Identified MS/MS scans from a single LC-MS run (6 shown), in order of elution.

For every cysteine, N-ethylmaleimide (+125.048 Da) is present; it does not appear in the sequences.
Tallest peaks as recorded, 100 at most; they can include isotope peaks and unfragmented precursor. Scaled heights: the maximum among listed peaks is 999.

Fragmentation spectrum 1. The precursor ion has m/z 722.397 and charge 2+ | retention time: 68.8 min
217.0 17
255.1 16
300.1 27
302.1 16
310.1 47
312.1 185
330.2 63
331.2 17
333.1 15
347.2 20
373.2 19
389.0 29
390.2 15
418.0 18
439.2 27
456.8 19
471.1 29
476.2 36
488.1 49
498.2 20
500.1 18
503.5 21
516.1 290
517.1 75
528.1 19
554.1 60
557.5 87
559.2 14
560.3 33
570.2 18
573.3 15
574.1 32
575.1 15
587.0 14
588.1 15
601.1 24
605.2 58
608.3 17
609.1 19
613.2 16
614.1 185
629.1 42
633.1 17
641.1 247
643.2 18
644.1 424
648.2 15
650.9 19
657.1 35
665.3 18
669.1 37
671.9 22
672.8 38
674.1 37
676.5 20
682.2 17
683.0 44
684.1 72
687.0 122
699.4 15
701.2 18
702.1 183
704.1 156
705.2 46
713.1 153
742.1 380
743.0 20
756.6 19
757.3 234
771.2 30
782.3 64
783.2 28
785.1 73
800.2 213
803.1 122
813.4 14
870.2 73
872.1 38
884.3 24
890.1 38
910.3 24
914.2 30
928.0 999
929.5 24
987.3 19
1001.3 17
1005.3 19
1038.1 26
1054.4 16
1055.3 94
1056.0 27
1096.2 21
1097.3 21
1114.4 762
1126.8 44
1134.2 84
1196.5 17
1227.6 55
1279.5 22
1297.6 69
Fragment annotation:
389.0	b(4)
476.2	y(4)
574.1	b(6)
575.1	b(6) isotope
629.1	y(12)++
644.1	y(6)
669.1	b(7)-H2O
672.8	y(13)++
687.0	b(7)
713.1	p-H2O++
757.3	y(7)
782.3	b(8)-H2O
800.2	b(8)
870.2	y(8)
910.3	y(9)-NH3
1055.3	y(10)
1279.5	b(13)-H2O
1297.6	b(13)
Peptide call: VSMAQGLLPAEVTK
Chance of being right: 99%
Bond coverage: 8 of 13 | Measured neutral mass: 1442.779 Da

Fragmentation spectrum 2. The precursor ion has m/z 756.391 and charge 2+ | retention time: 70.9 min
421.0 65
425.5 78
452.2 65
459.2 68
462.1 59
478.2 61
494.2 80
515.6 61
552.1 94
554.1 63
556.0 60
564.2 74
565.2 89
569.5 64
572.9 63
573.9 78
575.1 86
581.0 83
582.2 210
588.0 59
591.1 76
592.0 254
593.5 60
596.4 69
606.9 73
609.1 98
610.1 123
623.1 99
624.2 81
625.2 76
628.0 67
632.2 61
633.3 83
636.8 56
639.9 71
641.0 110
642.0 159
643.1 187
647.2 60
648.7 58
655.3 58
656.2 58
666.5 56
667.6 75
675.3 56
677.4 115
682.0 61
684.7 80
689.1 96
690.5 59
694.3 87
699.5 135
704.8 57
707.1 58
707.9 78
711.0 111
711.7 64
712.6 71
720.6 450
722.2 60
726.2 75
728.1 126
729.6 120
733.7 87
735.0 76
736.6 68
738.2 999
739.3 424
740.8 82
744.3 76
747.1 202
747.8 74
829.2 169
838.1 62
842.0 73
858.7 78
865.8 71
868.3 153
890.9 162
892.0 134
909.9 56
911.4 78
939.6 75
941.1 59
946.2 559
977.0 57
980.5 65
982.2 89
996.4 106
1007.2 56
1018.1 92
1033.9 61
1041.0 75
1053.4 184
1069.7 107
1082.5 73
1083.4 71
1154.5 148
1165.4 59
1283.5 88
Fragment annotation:
459.2	b(4)
494.2	y(4)
747.1	p-H2O++
868.3	y(7)
996.4	y(9)
1053.4	y(10)
1154.5	y(11)
1165.4	b(11)
1283.5	y(12)
Peptide call: VEETGGANFLFVTK
Chance of being right: 90%
Bond coverage: 7 of 13 | Measured neutral mass: 1510.767 Da

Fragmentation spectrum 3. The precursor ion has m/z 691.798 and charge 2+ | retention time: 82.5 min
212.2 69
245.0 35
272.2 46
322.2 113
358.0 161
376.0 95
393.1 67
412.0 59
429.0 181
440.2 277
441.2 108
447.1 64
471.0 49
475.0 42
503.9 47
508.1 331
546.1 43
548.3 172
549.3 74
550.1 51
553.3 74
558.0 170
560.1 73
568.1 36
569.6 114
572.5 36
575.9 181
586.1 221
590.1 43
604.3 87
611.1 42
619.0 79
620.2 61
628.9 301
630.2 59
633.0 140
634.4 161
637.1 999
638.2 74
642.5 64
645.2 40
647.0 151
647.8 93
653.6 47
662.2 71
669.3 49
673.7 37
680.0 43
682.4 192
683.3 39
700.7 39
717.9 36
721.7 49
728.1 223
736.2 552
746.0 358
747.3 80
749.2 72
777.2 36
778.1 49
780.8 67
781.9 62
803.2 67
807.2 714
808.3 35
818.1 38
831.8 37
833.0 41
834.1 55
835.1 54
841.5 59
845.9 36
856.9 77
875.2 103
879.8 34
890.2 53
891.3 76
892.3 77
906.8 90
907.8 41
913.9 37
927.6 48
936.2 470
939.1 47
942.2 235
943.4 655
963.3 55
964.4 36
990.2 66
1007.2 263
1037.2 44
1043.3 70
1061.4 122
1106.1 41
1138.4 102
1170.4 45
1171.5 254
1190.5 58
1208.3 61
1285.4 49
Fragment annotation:
245.0	b(2)
322.2	y(2)
358.0	b(3)-H2O
376.0	b(3)
393.1	y(3)
429.0	b(4)-H2O
447.1	b(4)
508.1	y(4)
558.0	b(5)-H2O
569.6	y(10)++
575.9	b(5)
628.9	b(6)-H2O
637.1	y(5)
638.2	y(5) isotope
647.0	b(6)
682.4	p-H2O++
728.1	b(7)-H2O
736.2	y(6)
746.0	b(7)
807.2	y(7)
808.3	y(7) isotope
875.2	b(8)
936.2	y(8)
1007.2	y(9)
1043.3	b(10)-H2O
1061.4	b(10)
1138.4	y(10)
1208.3	b(11)
Peptide call: EDMAEAVEDAFR
Chance of being right: 99%
Bond coverage: 10 of 11 | Measured neutral mass: 1381.581 Da

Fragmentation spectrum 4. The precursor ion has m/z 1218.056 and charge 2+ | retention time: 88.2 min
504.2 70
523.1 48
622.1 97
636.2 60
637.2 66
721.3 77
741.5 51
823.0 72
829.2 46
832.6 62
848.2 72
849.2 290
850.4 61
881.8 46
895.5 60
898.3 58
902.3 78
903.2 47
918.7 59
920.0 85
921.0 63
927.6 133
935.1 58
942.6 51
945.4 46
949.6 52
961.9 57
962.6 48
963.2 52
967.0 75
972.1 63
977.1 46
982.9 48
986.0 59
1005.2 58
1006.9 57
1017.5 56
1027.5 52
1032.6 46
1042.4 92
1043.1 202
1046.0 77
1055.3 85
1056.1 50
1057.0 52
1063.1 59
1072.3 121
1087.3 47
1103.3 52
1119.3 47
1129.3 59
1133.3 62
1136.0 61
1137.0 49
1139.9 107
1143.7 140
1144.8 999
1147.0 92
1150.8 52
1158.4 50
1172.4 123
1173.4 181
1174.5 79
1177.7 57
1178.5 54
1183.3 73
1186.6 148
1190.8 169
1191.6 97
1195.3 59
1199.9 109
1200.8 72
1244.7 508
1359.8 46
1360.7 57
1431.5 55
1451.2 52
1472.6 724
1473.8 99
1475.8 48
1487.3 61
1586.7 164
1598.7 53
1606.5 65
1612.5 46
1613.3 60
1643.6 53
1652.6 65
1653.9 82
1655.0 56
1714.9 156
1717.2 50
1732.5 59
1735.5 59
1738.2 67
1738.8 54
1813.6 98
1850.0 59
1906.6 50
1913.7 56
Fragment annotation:
721.3	b(7)
849.2	y(14)-H2O++ or y(7)
850.4	b(8)
962.6	y(8)
1173.4	b(10)-H2O
1244.7	y(11)
1359.8	b(12)
1472.6	y(12)
1473.8	b(13)
1586.7	b(14)
1714.9	y(14)
Peptide call: YQAGATEEICPANISEEISER
Chance of being right: 99%
Bond coverage: 7 of 20 | Measured neutral mass: 2434.097 Da

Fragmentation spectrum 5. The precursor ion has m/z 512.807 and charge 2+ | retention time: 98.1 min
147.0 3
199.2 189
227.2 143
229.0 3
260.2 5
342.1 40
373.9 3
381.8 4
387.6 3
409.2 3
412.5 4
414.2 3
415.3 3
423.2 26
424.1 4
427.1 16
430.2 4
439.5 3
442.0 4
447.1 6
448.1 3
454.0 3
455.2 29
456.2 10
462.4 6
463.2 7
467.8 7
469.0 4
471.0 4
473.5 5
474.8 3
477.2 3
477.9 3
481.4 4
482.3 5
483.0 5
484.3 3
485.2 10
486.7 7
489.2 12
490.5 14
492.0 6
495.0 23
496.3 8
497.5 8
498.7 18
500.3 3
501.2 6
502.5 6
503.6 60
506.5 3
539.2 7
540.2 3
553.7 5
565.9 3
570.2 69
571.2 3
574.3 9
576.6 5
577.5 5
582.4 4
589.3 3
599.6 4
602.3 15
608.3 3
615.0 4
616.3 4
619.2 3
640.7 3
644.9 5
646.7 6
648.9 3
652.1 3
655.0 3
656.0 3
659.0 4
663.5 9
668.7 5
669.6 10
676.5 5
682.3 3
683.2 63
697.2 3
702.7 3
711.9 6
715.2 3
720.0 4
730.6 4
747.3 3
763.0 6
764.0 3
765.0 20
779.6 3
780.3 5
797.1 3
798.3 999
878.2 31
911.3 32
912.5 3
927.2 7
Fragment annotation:
199.2	a(2)
227.2	b(2)
423.2	y(3)
424.1	y(3) isotope
455.2	b(4)
456.2	b(4) isotope
503.6	p-H2O++
570.2	y(4)
571.2	y(4) isotope
683.2	y(5)
798.3	y(6)
878.2	b(7)
911.3	y(7)
912.5	y(7) isotope
Peptide call: LIDLFYLK
Chance of being right: 99%
Bond coverage: 6 of 7 | Measured neutral mass: 1023.599 Da

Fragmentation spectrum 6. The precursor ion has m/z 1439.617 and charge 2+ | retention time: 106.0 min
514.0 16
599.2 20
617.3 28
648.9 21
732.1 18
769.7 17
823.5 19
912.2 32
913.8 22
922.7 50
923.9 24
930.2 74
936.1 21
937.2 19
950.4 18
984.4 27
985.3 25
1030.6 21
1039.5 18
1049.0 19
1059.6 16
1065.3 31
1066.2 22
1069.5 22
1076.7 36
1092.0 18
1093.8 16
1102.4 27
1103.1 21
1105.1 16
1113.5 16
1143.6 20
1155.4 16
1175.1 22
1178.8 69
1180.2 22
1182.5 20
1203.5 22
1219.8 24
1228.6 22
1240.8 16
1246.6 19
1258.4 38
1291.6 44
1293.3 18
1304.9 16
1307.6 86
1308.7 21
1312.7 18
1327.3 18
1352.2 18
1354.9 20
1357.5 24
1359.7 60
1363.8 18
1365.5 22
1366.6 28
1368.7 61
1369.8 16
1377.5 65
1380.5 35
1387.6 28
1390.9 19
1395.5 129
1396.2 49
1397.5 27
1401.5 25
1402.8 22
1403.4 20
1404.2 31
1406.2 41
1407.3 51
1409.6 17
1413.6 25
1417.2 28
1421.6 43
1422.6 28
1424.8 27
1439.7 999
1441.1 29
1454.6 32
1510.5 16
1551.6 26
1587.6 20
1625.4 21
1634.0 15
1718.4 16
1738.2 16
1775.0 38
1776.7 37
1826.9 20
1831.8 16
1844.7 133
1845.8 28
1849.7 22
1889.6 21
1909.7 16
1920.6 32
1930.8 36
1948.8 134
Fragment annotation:
514.0	b(3)
599.2	y(4)-H2O
617.3	y(4)
732.1	y(5)
922.7	y(16)++
930.2	y(7)
1155.4	y(10)-H2O
1291.6	b(9)
1424.8	y(13)
1454.6	b(10)
1551.6	b(11)
1587.6	y(14)
1831.8	b(15)-H2O
1844.7	y(16)
1845.8	y(16) isotope
1849.7	b(15)
1930.8	b(16)-H2O
1948.8	b(16)
Peptide call: CGCYIEDTRYPPGGSVPTDEICK
Chance of being right: 90%
Bond coverage: 9 of 22 | Measured neutral mass: 2877.219 Da

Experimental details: Digestion was done with trypsin. Fragmentation was carried out by CID, with Orbitrap Fusion Lumos as the instrument. The fragment scans are low resolution (about ±0.5 m/z).